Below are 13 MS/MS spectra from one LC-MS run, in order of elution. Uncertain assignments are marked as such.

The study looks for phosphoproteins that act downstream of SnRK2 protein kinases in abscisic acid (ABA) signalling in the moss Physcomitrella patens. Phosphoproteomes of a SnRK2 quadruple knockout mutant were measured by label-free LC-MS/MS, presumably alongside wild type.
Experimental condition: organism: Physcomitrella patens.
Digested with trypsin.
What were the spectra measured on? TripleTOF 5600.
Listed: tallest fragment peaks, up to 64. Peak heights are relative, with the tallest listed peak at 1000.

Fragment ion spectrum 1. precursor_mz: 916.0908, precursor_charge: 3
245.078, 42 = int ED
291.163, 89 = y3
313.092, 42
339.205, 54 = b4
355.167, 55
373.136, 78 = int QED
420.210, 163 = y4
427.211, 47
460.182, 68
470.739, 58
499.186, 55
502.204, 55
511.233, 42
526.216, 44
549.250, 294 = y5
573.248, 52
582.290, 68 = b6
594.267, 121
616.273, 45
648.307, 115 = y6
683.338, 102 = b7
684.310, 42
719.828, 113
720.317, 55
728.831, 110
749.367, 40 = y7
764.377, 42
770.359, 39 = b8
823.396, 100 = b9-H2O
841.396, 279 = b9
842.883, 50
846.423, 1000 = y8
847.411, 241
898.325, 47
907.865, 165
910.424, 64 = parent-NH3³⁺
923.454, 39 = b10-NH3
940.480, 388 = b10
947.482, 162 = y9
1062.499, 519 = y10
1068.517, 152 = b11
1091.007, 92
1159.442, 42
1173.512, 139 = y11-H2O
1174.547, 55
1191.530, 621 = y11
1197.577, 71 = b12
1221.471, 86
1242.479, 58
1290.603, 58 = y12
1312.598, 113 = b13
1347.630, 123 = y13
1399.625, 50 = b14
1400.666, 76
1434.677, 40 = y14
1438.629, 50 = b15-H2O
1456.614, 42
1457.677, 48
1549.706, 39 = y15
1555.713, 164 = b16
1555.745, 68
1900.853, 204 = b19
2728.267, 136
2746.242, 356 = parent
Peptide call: APAVDQTSAVQEDSGVEDTPTVEEGSK [98%]
Order not fixed by the main ion series: A1-V4, D5-Q6, G25-K27

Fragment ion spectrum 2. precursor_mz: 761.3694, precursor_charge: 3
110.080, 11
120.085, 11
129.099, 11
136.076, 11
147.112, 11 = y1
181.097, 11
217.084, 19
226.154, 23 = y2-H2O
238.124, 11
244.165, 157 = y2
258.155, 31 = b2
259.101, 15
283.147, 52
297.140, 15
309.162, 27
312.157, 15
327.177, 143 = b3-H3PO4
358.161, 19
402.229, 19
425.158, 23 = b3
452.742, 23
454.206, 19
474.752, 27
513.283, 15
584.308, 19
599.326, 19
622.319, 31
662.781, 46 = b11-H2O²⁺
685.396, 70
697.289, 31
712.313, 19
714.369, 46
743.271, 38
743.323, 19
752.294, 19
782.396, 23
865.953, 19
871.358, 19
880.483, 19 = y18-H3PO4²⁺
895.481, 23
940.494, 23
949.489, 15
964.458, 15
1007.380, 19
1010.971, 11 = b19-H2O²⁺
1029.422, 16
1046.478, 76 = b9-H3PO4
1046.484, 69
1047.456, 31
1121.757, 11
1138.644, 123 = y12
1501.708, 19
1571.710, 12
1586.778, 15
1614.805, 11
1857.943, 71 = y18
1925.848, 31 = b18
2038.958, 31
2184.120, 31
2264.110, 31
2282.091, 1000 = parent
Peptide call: RTS[+79.9663]PPRSTT[+79.9663]PTPTGSGLAIPK [50%]; or RTS[+79.9663]PPRS[+79.9663]TTPTPTGSGLAIPK [20%]; or RTS[+79.9663]PPRST[+79.9663]TPTPTGSGLAIPK [10%]
Positional isomers that this scan does not fully resolve.

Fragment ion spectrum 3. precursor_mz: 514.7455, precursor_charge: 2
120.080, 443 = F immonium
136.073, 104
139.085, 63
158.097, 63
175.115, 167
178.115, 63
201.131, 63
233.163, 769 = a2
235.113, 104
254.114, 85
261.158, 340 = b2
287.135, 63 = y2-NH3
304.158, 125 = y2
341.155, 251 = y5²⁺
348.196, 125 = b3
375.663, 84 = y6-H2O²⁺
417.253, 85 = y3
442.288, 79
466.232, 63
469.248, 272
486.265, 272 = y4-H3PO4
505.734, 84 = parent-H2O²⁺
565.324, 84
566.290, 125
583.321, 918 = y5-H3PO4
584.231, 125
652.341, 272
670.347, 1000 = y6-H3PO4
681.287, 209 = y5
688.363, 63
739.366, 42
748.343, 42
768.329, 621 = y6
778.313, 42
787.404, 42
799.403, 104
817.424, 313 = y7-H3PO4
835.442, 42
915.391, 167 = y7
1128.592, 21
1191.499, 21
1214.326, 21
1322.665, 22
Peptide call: LFSPS[+79.9663]LER [99%]
Order not fixed by the main ion series: P4-S5, E7-R8

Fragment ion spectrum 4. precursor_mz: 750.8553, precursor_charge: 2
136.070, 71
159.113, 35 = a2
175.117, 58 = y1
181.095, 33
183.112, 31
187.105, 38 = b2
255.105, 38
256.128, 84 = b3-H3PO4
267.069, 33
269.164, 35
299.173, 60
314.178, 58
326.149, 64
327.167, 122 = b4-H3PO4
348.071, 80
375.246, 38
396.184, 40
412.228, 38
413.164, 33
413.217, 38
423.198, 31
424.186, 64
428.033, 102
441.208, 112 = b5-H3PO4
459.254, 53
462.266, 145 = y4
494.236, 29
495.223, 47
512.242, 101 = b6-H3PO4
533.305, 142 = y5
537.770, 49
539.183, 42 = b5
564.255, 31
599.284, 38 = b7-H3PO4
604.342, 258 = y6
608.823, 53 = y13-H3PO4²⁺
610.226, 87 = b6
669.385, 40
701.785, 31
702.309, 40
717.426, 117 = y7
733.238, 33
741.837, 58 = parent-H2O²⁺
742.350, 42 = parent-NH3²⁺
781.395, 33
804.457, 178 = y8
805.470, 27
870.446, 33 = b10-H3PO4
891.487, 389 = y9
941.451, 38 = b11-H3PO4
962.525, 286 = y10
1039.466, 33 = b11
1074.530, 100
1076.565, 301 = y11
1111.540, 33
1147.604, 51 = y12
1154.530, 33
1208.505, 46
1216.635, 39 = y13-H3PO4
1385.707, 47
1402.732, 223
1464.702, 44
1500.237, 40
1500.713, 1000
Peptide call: SVS[+79.9663]ANASSIAASTVR [90%]; or S[+79.9663]VSANASSIAASTVR [5%]
Positional isomers that this scan does not fully resolve.
Order not fixed by the main ion series: S1-V2, S12-V14

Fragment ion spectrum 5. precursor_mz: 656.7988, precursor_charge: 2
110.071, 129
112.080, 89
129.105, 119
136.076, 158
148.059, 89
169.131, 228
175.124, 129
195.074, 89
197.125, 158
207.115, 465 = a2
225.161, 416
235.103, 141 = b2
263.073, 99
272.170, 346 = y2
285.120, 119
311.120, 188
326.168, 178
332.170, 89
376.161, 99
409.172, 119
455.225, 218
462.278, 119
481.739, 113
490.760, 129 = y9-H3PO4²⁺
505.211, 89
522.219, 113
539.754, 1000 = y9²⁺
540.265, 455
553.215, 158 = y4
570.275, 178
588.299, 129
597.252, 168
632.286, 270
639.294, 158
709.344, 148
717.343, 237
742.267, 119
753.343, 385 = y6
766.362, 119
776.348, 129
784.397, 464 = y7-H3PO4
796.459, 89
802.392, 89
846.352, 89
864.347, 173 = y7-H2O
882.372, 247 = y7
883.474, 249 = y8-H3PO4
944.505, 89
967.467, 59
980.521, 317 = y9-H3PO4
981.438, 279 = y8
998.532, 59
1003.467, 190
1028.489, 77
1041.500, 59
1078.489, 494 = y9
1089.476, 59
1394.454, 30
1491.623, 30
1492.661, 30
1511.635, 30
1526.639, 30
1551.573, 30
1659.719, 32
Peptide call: SFPVESINS[+79.9663]PR [95%]
Order not fixed by the main ion series: S1-F2, S6-I7, N8-S9, P10-R11

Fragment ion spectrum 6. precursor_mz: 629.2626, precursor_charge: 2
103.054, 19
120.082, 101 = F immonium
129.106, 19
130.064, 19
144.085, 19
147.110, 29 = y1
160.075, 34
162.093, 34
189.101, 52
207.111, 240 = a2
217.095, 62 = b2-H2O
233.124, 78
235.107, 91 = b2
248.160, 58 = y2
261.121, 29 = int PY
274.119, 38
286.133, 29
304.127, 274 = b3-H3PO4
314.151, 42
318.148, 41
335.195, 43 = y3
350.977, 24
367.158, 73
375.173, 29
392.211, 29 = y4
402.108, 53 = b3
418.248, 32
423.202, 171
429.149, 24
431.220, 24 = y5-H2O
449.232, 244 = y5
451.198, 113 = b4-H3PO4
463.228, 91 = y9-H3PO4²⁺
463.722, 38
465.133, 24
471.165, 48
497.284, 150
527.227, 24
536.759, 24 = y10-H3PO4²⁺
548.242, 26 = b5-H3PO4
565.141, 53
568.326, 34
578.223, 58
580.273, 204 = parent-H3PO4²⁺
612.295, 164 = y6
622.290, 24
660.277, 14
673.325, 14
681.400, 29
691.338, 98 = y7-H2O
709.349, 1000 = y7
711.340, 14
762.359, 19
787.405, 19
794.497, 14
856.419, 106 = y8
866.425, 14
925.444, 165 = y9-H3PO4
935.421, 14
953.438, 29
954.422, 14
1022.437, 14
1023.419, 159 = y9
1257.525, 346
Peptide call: SFS[+79.9663]FPYGGSTK [99%]
Order not fixed by the main ion series: S1-F2

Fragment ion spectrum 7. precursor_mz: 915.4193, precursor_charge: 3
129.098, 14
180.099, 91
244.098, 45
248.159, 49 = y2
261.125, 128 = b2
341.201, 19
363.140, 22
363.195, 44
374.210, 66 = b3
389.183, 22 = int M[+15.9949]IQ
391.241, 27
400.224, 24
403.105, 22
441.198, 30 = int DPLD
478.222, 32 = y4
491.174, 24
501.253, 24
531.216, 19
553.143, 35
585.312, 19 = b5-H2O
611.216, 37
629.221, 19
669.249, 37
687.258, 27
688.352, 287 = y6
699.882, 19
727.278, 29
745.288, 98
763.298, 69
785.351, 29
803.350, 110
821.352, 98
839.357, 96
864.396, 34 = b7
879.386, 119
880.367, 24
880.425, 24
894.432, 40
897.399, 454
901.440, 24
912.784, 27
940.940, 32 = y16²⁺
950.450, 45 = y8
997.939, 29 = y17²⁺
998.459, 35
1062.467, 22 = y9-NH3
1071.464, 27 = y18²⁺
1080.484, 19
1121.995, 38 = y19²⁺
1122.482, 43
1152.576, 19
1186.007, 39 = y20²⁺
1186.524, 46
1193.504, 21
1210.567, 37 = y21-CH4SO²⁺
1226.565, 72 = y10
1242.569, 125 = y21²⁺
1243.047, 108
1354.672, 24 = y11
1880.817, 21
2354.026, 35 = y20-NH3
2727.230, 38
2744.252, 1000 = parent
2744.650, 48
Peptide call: LM[+15.9949]IQTM[+15.9949]NPADENKFEFDPLDDTK [99%]
Order not fixed by the main ion series: L1-M2, P8-N12, F14-E15, F16-D17, P18-L19, T22-K23

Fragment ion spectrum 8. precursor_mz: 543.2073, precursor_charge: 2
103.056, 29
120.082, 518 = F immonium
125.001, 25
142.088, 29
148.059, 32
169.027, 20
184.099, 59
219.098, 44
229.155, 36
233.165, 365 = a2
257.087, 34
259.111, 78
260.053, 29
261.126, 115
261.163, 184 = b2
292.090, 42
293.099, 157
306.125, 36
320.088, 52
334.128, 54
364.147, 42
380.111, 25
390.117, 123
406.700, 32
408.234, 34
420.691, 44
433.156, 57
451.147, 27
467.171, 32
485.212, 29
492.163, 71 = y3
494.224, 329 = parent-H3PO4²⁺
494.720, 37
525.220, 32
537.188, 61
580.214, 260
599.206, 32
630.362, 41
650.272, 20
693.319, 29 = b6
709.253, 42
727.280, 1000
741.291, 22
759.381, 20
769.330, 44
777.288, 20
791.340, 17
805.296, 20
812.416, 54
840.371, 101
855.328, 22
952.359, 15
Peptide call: FLGM[+15.9949]EVY[+79.9663]M [90%]
Order not fixed by the main ion series: F1-L2, G3-E5, Y7-M8

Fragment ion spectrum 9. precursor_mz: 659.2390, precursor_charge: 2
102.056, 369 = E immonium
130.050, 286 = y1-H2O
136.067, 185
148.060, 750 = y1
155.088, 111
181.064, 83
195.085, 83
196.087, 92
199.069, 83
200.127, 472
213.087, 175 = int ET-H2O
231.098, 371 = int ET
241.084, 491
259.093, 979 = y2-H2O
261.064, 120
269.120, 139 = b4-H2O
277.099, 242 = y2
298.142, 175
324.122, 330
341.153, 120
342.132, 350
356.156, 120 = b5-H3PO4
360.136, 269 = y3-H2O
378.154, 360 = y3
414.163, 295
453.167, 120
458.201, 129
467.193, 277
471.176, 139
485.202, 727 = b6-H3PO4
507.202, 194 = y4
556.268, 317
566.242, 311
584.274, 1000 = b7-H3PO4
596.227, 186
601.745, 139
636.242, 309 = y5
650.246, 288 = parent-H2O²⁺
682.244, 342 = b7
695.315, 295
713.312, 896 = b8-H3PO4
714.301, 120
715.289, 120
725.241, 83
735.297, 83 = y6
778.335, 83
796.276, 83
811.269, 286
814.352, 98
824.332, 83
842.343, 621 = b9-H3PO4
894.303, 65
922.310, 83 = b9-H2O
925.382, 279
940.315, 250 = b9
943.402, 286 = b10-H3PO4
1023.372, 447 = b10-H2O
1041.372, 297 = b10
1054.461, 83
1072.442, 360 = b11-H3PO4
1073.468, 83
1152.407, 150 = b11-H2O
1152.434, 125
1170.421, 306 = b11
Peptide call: SGAAS[+79.9663]EVEETEE [50%]; or S[+79.9663]GAASEVEETEE [50%]
Positional isomers that this scan does not fully resolve.

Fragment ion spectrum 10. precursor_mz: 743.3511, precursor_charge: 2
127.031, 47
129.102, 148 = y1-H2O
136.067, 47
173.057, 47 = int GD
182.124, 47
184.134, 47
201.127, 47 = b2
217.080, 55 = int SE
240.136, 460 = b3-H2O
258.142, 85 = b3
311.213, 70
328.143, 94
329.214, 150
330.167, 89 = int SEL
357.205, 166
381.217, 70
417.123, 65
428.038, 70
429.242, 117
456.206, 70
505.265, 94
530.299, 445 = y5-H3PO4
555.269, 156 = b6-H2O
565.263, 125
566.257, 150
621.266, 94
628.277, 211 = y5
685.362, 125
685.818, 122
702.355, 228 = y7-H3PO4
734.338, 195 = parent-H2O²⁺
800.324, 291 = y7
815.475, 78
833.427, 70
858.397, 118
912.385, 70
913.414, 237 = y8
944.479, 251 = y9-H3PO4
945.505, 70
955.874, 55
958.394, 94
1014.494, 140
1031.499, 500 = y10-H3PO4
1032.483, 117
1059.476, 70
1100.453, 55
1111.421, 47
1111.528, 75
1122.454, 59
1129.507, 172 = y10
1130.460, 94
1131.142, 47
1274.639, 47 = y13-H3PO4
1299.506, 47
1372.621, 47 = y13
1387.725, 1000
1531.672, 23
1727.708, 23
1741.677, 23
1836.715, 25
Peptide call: LSGVSELGDTGRS[+79.9663]K [85%]; or LSGVSELGDT[+79.9663]GRSK [15%]
Positional isomers that this scan does not fully resolve.
Order not fixed by the main ion series: S5-E6, G8-D9, T10-K14

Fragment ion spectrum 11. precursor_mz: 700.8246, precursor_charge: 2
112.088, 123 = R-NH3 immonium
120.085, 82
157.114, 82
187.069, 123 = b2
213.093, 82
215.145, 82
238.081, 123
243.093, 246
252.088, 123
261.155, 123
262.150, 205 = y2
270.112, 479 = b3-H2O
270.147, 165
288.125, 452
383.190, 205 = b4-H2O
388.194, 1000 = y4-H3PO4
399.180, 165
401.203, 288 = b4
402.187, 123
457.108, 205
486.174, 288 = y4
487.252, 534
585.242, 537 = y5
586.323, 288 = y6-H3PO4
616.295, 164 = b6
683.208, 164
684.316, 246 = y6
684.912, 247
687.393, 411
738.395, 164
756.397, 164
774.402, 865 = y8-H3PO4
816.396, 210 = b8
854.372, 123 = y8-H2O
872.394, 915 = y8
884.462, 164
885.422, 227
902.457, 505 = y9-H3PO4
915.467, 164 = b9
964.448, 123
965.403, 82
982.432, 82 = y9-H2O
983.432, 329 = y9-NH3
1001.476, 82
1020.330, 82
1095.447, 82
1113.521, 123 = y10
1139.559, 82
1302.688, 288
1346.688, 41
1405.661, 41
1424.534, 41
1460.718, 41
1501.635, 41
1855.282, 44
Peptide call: GETLQSTVVGS[+79.9663]SR [90%]; or GETLQSTVVGSS[+79.9663]R [10%]
Positional isomers that this scan does not fully resolve.
Order not fixed by the main ion series: G1-E2, G10-S11, S12-R13

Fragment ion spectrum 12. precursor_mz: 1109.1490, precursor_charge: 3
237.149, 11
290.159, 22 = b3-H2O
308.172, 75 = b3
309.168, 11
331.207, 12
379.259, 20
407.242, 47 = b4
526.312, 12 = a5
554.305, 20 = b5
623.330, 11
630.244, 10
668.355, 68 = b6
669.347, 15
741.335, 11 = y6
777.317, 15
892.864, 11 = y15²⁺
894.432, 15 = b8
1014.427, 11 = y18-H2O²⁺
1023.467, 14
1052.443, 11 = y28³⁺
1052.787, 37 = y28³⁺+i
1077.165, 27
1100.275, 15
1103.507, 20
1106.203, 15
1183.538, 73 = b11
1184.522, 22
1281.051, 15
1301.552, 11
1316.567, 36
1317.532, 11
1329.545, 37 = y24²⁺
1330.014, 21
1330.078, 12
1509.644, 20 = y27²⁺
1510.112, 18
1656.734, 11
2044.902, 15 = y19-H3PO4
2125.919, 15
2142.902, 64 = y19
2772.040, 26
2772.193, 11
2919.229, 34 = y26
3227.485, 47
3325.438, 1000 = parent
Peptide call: AVHVFNPESSDPSSSNQQNEDEVSSRS[+79.9663]PSK [55%]; or AVHVFNPESSDPSSSNQQNEDEVSSRSPS[+79.9663]K [20%]; or AVHVFNPESSDPSSSNQQNEDEVSS[+79.9663]RSPSK [10%]
Positional isomers that this scan does not fully resolve.

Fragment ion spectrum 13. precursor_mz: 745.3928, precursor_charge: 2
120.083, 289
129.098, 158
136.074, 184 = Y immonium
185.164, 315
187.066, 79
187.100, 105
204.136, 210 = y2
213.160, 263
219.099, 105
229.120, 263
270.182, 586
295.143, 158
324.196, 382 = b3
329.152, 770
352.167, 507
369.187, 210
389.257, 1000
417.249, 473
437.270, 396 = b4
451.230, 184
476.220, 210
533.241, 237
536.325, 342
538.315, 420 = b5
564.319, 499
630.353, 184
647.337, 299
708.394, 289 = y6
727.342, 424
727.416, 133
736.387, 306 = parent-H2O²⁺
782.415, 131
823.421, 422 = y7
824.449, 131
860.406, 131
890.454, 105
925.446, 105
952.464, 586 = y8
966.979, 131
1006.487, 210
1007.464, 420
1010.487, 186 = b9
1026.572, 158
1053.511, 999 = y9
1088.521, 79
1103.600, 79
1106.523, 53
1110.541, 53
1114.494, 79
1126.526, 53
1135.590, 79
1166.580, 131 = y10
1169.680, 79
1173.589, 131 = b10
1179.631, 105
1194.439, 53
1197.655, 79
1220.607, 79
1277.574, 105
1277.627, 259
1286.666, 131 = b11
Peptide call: [-17.0265]-QVILTEDVEYLGK [99%]
Order not fixed by the main ion series: Q1-I3, V8-E9, G12-K13